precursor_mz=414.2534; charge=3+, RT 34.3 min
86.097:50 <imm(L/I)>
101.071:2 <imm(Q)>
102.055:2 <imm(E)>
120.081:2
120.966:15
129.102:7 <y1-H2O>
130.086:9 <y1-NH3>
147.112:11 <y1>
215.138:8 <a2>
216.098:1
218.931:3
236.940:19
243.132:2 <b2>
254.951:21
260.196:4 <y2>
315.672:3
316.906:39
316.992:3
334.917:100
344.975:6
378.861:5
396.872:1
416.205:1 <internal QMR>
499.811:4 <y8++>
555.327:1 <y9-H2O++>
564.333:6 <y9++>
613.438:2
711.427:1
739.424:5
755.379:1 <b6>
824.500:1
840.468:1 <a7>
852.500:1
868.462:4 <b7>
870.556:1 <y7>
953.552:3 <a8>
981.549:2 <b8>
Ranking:
#1 LEQMRPLLIK (firm, 99%)
Modified residues: none
Chemical formula: C56H101N15O14S
Calculated mass: 1239.7373 Da
Backbone bonds with an ion: 7 of 9
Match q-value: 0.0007
Neutral mass: 1239.738 Da

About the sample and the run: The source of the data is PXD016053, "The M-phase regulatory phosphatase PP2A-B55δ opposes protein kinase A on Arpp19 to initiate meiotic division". The biological source of the sample is Xenopus laevis. Proteolysis: trypsin. The peptides were measured on Q Exactive Plus.